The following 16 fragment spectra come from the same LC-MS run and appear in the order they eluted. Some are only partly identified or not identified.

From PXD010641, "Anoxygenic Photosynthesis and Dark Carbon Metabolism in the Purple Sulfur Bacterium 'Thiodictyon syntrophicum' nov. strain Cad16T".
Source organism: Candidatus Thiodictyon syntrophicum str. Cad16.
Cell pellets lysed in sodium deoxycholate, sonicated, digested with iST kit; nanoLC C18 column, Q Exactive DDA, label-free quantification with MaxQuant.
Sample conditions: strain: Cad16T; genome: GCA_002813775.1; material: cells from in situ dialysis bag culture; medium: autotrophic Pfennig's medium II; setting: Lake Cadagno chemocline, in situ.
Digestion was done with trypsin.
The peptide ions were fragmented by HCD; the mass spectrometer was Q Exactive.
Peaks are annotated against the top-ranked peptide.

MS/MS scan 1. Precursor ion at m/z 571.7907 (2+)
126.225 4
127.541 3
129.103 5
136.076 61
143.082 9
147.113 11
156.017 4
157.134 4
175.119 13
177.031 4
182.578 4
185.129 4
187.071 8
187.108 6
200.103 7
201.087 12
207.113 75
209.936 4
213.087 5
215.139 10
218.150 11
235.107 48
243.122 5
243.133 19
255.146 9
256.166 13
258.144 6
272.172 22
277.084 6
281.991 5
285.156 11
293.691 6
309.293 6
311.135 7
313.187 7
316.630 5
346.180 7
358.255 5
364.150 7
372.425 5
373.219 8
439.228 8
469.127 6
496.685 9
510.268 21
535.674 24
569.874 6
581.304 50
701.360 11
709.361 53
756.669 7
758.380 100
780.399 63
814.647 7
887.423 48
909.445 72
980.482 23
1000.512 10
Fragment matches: 175.12 -> y1 +R | 272.17 -> y2 +P | 373.22 -> y3 +T | 701.36 -> y6 +EAQ | 758.38 -> y7 +G | 887.42 -> y8 +E | 1000.51 -> y9 +L | 143.08 -> b2 +AA | 256.17 -> b3 +L | 255.15 -> y2-NH3
Possible sequences:
1. AALEGEAQTPR (prob. 90%)
Mods: none
Formula: C47H79N15O18
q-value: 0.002
Species: Candidatus Thiodictyon
Probable co-eluting peptide: YAEAQAAYTR (2+), giving 235.11 -> b2 | 364.15 -> b3 | 439.23 -> y3 | 510.27 -> y4 | 581.30 -> y5 | 709.36 -> y6 | 780.40 -> y7 | 909.45 -> y8 | 980.48 -> y9

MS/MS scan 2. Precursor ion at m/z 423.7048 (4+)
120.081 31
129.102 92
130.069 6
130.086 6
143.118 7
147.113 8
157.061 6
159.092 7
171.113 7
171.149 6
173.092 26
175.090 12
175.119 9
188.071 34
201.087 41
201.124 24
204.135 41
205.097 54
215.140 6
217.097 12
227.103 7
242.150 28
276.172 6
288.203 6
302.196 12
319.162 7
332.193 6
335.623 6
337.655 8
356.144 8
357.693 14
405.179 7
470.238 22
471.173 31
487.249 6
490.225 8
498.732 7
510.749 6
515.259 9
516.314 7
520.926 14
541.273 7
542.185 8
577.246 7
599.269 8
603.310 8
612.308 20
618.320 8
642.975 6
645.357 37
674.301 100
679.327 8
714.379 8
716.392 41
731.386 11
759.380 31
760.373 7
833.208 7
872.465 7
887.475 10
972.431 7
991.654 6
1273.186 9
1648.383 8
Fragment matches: 147.11 -> y1 +K | 204.14 -> y2 +G | 319.16 -> y3 +D | 577.25 -> y5 +EE | 674.30 -> y6 +P | 337.66 -> y6 2+ | 510.75 -> y9 2+ +AFK | 487.25 -> y13 3+ | 520.93 -> y14 3+ +T | 129.10 -> y1-H2O | 130.09 -> y1-NH3 | 205.10 -> a2 | 356.14 -> int. PEE | 405.18 -> int. DAAF | 470.24 -> int. TRPD | 471.17 -> int. PEED | 120.08 -> F immonium
Possible sequences:
1. MTRPDAAFKPEEDGK (prob. 85%)
Mods: none
Formula: C72H114N20O25S
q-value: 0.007
Species: Candidatus Thiodictyon

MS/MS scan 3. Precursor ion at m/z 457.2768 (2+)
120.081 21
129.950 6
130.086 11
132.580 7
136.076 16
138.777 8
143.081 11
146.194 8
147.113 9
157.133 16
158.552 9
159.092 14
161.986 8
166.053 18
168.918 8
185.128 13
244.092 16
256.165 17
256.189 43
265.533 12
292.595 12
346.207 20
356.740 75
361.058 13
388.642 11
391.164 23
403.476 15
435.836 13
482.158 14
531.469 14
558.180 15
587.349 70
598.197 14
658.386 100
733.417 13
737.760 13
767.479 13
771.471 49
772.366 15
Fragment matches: 147.11 -> y1 +K | 658.39 -> y7 | 185.13 -> b2 +LA | 256.17 -> b3 +A | 130.09 -> y1-NH3 | 157.13 -> a2
Possible sequences:
1. LAAVNAGVAK (prob. 25%)

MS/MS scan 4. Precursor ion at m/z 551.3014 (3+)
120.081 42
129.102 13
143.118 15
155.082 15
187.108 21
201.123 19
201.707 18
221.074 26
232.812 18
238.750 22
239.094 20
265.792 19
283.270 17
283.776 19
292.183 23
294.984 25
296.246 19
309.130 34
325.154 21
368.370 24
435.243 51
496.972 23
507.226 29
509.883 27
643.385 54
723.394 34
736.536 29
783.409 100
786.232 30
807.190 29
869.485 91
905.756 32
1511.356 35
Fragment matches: 643.39 -> y6 | 869.49 -> y8 +PE | 435.24 -> y8 2+ | 783.41 -> b7
Possible sequences:
1. GRQDVLNPEGINALR (prob. 60%)

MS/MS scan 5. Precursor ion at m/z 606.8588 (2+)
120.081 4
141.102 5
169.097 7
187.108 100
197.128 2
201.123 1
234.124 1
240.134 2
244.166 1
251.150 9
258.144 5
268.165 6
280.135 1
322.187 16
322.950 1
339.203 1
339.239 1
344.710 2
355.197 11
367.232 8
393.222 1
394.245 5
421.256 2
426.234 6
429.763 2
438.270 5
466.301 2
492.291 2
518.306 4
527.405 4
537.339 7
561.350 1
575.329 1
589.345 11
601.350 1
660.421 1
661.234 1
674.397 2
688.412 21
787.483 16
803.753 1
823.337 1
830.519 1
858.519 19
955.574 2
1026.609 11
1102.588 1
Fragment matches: -
Possible sequences: no reliable match

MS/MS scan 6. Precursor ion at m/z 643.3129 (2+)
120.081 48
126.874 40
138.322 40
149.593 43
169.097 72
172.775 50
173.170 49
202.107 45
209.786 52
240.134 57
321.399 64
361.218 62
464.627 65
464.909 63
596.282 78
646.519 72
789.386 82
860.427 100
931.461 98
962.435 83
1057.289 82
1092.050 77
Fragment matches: 789.39 -> y6 | 860.43 -> y7 +A | 931.46 -> y8 +A
Possible sequences:
1. AADPAAWDIAER (prob. 90%)
Mods: none
Formula: C56H84N16O19
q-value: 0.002
Species: Candidatus Thiodictyon

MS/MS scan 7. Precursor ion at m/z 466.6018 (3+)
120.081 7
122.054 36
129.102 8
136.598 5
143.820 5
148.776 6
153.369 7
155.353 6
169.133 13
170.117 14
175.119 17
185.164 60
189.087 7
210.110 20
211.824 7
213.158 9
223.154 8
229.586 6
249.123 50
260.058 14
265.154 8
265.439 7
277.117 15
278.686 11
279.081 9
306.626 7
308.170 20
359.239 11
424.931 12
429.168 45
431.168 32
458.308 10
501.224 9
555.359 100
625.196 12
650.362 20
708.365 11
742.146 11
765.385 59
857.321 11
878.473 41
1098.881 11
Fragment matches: 175.12 -> y1 +R | 650.36 -> y6 | 765.39 -> y7 +D | 878.47 -> y8 +I | 213.16 -> b2 +LV | 185.16 -> a2 | 308.17 -> int. LGH
Possible sequences:
1. LVLGHIDGVYGVR (prob. 85%)
Mods: none
Formula: C64H104N18O17
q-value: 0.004
Species: Candidatus Thiodictyon

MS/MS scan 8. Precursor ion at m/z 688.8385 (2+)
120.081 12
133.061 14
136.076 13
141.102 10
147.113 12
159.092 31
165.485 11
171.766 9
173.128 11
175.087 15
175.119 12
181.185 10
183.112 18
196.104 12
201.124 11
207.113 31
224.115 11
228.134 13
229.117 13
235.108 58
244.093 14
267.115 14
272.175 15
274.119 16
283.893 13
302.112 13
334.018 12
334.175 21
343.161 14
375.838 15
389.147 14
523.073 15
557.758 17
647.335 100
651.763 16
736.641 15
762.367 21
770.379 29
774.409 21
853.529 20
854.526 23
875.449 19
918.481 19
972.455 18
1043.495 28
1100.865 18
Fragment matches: -
Possible sequences: no peptide assigned

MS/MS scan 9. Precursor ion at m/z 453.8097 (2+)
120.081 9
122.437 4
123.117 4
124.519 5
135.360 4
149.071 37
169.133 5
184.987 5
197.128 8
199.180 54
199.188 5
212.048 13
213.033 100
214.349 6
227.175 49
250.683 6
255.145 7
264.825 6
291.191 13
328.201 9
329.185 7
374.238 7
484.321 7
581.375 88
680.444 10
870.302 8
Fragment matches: 484.32 -> y4 | 581.38 -> y5 +P | 291.19 -> y5 2+ | 680.44 -> y6 +V | 227.18 -> b2 +IL | 255.15 -> y2-NH3 | 199.18 -> a2 | 169.13 -> int. VP-CO | 197.13 -> int. VP
Possible sequences:
1. ILVPVLPR (prob. 70%)

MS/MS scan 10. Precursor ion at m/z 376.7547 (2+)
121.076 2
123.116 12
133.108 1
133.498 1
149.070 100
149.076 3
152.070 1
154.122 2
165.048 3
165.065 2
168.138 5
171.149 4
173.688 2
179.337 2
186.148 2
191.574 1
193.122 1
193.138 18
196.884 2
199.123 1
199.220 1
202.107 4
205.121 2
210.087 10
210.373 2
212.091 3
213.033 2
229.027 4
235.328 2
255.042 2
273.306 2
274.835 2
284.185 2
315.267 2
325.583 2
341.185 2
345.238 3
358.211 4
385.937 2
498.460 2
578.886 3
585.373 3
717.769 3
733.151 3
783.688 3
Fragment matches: -
Possible sequences: unknown

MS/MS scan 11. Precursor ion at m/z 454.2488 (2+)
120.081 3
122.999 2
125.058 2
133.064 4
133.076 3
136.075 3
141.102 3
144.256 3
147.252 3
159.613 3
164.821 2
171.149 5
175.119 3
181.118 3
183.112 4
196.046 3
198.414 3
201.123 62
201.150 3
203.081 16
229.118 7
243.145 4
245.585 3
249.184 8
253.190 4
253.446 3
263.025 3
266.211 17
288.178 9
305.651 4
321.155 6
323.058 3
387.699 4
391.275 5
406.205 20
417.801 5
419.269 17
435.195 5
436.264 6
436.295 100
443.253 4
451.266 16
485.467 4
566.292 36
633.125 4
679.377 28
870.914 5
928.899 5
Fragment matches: 175.12 -> y1 +R | 451.27 -> y3 +LY | 566.29 -> y4 +D | 679.38 -> y5 +L | 229.12 -> b2 +DL | 321.16 -> y2-NH3 | 201.12 -> a2 | 136.08 -> Y immonium
Possible sequences:
1. DLLDLYR (prob. 65%)

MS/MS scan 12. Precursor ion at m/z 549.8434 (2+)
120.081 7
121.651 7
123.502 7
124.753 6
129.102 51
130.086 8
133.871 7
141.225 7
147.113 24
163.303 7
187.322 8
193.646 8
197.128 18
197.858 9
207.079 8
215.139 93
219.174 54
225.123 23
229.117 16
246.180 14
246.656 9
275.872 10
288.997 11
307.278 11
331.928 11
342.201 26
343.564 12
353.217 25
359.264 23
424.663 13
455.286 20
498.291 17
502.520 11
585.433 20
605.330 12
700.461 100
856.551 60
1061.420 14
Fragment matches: 147.11 -> y1 +K | 246.18 -> y2 +V | 359.26 -> y3 +L | 585.43 -> y5 +LI | 700.46 -> y6 +D | 856.55 -> y8 +GV | 129.10 -> y1-H2O | 130.09 -> y1-NH3 | 225.12 -> b2-H2O | 215.14 -> a2 | 229.12 -> int. DL | 342.20 -> int. DLI | 455.29 -> int. DLIL
Possible sequences:
1. ELGVDLILVK (prob. 98%)
Mods: none
Formula: C51H91N11O15
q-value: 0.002
Species: Candidatus Thiodictyon

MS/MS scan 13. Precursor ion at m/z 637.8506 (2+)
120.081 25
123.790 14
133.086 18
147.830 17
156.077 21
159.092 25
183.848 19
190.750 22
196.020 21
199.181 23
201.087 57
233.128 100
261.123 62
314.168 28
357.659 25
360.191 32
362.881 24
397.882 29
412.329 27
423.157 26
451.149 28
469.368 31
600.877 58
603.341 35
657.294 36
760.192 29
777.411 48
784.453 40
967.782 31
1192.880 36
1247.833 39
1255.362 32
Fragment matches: 777.41 -> y6 | 201.09 -> b2 +AE | 314.17 -> b3 +L | 159.09 -> W immonium
Possible sequences:
1. AELIALM[Oxidation]WVGR (prob. 40%)

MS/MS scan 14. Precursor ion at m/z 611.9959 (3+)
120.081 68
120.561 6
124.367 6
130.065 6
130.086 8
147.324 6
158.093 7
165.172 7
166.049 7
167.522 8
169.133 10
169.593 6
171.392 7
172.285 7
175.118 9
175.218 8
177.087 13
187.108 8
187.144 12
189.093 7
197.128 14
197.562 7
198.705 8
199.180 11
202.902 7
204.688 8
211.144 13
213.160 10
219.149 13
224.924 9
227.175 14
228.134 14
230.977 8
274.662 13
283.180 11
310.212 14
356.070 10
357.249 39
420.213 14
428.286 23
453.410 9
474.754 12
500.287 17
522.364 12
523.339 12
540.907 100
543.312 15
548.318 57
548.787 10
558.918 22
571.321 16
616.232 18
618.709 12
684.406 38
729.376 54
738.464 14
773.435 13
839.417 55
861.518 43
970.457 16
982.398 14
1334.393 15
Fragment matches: 175.12 -> y1 +R | 839.42 -> y7 | 420.21 -> y7 2+ | 970.46 -> y8 +M | 228.13 -> b3 +GGL | 158.09 -> y1-NH3
Possible sequences:
1. GGLDPVLLVMPADHMIR (prob. 75%)

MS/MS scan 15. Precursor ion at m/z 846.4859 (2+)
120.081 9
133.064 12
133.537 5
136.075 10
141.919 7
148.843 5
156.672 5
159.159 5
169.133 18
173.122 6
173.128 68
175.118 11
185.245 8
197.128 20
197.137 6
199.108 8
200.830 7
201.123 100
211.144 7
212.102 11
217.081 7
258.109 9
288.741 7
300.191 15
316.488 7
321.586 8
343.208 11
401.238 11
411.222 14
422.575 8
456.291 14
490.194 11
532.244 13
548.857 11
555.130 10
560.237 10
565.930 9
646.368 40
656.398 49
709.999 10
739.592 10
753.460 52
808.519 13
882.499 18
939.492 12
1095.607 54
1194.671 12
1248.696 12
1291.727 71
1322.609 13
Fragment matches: -
Possible sequences: no reliable match

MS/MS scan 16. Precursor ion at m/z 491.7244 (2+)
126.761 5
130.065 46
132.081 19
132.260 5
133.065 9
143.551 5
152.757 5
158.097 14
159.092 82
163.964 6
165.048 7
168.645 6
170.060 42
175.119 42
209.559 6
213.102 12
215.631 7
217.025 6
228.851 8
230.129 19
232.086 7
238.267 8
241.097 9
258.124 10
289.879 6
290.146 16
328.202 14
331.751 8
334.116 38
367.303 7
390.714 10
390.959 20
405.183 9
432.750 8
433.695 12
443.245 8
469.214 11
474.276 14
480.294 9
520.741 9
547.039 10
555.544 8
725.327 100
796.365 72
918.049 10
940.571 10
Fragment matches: -
Possible sequences: no confident match